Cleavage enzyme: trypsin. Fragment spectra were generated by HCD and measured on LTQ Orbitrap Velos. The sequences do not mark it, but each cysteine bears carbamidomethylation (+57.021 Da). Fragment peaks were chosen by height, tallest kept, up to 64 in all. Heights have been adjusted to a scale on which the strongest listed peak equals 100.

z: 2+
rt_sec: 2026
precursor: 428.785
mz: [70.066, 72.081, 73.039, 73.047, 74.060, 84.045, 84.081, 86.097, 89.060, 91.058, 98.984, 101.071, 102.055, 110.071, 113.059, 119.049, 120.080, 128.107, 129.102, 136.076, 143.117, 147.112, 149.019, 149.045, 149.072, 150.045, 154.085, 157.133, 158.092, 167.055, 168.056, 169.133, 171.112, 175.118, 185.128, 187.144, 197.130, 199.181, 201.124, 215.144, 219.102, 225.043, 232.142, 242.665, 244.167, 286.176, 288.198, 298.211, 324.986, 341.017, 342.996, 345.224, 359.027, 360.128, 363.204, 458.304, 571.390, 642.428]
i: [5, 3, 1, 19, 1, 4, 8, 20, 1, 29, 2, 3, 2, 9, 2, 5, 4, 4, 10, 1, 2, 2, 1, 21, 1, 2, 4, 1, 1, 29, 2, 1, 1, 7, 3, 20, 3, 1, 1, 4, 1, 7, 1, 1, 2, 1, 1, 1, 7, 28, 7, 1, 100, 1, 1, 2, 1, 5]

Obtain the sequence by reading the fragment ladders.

The precursor, m/z 428.785 with charge state 2+, has neutral mass 855.555 Da.

y ladder, read from the C-terminal end, beginning with water plus a proton (19.018):
y1 175.118: +156.100 = R
y2 232.142: +57.024 = G
y3 345.224: +113.082 = L/I
y4 458.304: +113.080 = L/I
y5 571.390: +113.086 = L/I
y6 642.428: +71.038 = A
Delta mass, final y ion to intact peptide (MH+): 214.13 = a gap that fits L/I + T (order open)

Sequence with mass gaps: <214.13>ALLLGR. Mass does not tell L from I, so L stands for either.

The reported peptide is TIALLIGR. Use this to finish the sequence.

TI accounts for the 214.13 gap (calc. 214.132).
Total: 855.554 Da calculated, 855.555 Da from the precursor.

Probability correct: 99%
Peak labels: a1 at 74.06, immonium L/I at 86.10, y1-NH3 at 158.09, y1 at 175.12, a2 at 187.14, b2-H2O at 197.13, y2 at 232.14, b3 at 286.18, y3 at 345.22, y4 at 458.30, y5 at 571.39, y6 at 642.43